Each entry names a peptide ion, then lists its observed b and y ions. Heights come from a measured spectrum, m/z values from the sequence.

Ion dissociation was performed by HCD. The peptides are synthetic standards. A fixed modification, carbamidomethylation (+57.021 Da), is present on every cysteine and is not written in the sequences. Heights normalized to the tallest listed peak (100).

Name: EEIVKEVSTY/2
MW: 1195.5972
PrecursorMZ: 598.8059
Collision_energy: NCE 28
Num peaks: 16
182.08 100 y1
259.09 60 b2
283.13 77 y2
370.16 12 y3
372.18 20 b3
469.23 1 y4
469.76 3 y8 2+
471.24 7 b4
508.27 2 b9 2+
726.37 51 y6
728.38 9 b6
825.44 52 y7
827.45 18 b7
914.48 16 b8
938.52 36 y8
1015.53 10 b9

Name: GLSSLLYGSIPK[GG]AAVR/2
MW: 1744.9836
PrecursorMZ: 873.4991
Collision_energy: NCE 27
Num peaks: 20
175.12 6 y1
258.14 6 b3
274.19 6 y2
345.18 4 b4
345.22 6 y3
416.26 6 y4
458.26 15 b5
571.34 15 b6
588.33 7 y10 2+
644.87 6 y11 2+
701.41 5 y12 2+
734.41 8 b7
744.93 8 y13 2+
755.45 84 y6
868.54 12 y7
878.46 7 b9
955.57 23 y8
1012.59 81 y9
1175.65 100 y10
1288.74 46 y11

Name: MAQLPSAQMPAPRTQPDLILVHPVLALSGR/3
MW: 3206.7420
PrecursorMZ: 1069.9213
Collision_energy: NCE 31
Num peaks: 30
175.12 7 y1
203.08 9 b2
331.14 83 b3
406.75 1 y8 2+
444.23 11 b4
475.28 9 y9 2+
503.29 1 y5
581.36 3 y11 2+
616.38 3 y6
637.90 3 y12 2+
694.44 3 y13 2+
715.45 4 y7
812.50 50 y8
827.41 3 b8
949.56 24 y9
958.45 4 b9
967.48 3 b18 2+
1024.03 3 b19 2+
1041.61 5 y19 2+
1048.63 8 y10
1125.66 21 y21 2+
1161.71 7 y11
1191.18 12 y22 2+
1255.21 9 y23 2+
1274.79 1 y12
1290.73 7 y24 2+
1334.24 7 y25 2+
1382.77 100 y26 2+
1387.88 11 y13
1439.31 9 y27 2+

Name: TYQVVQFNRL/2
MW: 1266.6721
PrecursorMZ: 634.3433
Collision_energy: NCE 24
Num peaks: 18
265.12 30 b2
288.20 7 y2
339.19 2 y5 2+
388.72 3 y6 2+
393.18 62 b3
402.25 16 y3
492.25 44 b4
502.29 35 y8 2+
549.31 40 y4
568.80 10 b9 2+
583.82 6 y9 2+
591.31 16 b5
677.37 77 y5
719.37 5 b6
776.44 100 y6
866.44 3 b7
875.51 70 y7
1003.57 57 y8

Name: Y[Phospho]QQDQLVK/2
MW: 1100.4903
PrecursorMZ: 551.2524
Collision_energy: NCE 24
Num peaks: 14
147.11 41 y1
246.18 22 y2
359.27 10 y3
372.10 50 b2
429.74 12 y7 2+
487.32 10 y4
500.15 10 b3
602.35 37 y5
615.18 4 b4
730.41 100 y6
743.24 4 b5
856.32 12 b6
858.47 3 y7
955.39 15 b7

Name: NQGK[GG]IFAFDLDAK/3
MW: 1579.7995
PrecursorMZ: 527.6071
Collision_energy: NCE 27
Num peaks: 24
147.11 9 y1
218.15 27 y2
243.11 28 b2
271.64 3 b4 2+
300.13 3 b3
333.18 8 y3
354.68 15 y6 2+
390.20 6 y7 2+
401.71 6 b6 2+
437.23 2 b7 2+
446.26 21 y4
463.73 7 y8 2+
542.27 9 b4
561.29 54 y5
641.35 5 y10 2+
655.35 17 b5
669.86 15 y11 2+
708.36 100 y6
733.89 4 y12 2+
779.39 85 y7
802.42 5 b6
873.46 8 b7
926.46 48 y8
1039.55 17 y9

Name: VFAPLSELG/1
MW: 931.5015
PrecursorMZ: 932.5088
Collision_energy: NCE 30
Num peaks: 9
189.12 15 y2
247.14 26 b2
318.18 21 b3
405.20 10 y4
415.23 18 b4
528.32 10 b5
615.33 100 y6
686.37 19 y7
744.39 14 b7

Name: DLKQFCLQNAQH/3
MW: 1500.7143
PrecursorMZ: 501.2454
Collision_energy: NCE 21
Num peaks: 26
156.08 21 y1
229.12 25 b2
235.11 6 y4 2+
284.14 7 y2
299.14 16 y5 2+
316.67 1 b5 2+
355.17 20 y3
355.68 14 y6 2+
357.21 6 b3
396.69 49 b6 2+
435.70 17 y7 2+
453.23 20 b7 2+
469.22 93 y4
485.27 8 b4
509.23 8 y8 2+
517.26 13 b8 2+
573.26 4 y9 2+
574.28 6 b9 2+
597.27 63 y5
609.80 4 b10 2+
632.34 21 b5
637.31 100 y10 2+
710.36 40 y6
792.37 42 b6
870.39 4 y7
905.45 12 b7

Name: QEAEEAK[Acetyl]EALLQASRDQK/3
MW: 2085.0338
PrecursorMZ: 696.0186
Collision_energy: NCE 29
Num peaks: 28
147.11 11 y1
258.11 26 b2
275.17 33 y2
329.15 11 b3
390.20 2 y3
416.72 7 y7 2+
473.26 15 y8 2+
479.21 3 b8 2+
529.80 10 y9 2+
546.30 3 y4
565.32 24 y10 2+
629.84 44 y11 2+
633.33 18 y5
658.27 3 b6
704.37 42 y6
714.89 56 y12 2+
750.41 100 y13 2+
814.93 97 y14 2+
832.43 56 y7
879.46 42 y15 2+
914.97 82 y16 2+
945.51 39 y8
970.47 6 b17 2+
979.49 14 y17 2+
1028.45 4 b9
1058.60 19 y9
1129.63 14 y10
1258.68 10 y11

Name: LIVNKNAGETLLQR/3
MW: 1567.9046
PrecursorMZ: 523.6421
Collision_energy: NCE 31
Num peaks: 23
175.12 22 y1
227.18 68 b2
265.18 5 y4 2+
303.18 32 y2
315.70 3 y5 2+
326.24 6 b3
416.26 90 y3
444.25 3 y8 2+
520.79 3 b10 2+
529.35 50 y4
565.32 8 y10 2+
568.38 4 b5
622.34 53 y11 2+
630.39 75 y5
671.88 100 y12 2+
728.42 13 y13 2+
753.46 3 b7
759.44 25 y6
816.46 68 y7
887.49 33 y8
939.53 4 b9
1001.54 71 y9
1040.57 5 b10